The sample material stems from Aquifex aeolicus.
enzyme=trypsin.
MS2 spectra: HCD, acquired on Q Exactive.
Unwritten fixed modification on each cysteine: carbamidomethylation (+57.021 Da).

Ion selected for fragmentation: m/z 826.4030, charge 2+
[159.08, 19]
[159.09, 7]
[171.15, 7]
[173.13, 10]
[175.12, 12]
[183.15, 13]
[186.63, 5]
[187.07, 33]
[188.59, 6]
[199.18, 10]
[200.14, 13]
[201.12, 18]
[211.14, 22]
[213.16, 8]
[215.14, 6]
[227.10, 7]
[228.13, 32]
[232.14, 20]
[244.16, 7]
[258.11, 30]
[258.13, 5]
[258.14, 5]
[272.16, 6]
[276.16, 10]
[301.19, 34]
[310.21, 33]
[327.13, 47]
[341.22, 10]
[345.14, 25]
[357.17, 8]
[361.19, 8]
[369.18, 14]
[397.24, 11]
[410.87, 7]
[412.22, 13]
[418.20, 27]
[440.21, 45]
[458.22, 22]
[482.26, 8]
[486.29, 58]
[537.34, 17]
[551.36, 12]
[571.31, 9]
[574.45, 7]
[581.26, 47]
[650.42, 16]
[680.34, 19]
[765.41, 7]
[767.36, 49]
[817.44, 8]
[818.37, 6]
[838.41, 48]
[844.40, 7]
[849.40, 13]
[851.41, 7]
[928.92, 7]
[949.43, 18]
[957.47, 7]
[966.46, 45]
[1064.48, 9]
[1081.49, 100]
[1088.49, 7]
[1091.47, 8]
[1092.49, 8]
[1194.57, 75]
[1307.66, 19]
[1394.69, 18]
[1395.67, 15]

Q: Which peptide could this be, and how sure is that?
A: DAASLLDQASVYGEGR - 99%

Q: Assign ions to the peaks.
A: {"159.08": "a2", "173.13": "int SL-CO", "175.12": "y1", "187.07": "b2", "201.12": "int SL", "232.14": "y2", "258.11": "b3", "327.13": "b4-H2O", "345.14": "b4", "357.17": "int LDQ", "361.19": "y3", "418.20": "y4", "440.21": "b5-H2O", "458.22": "b5", "571.31": "b6", "581.26": "y5", "680.34": "y6", "767.36": "y7", "838.41": "y8", "949.43": "y9-NH3", "966.46": "y9", "1064.48": "y10-NH3", "1081.49": "y10", "1194.57": "y11", "1307.66": "y12", "1394.69": "y13"}

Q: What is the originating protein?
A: DNA polymerase III subunit gamma/tau (dnaX, O67707), residues 216 to 231.

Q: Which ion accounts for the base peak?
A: The ion y10 accounts for m/z 1081.49: the last 10 residues (DQASVYGEGR), charge 1+.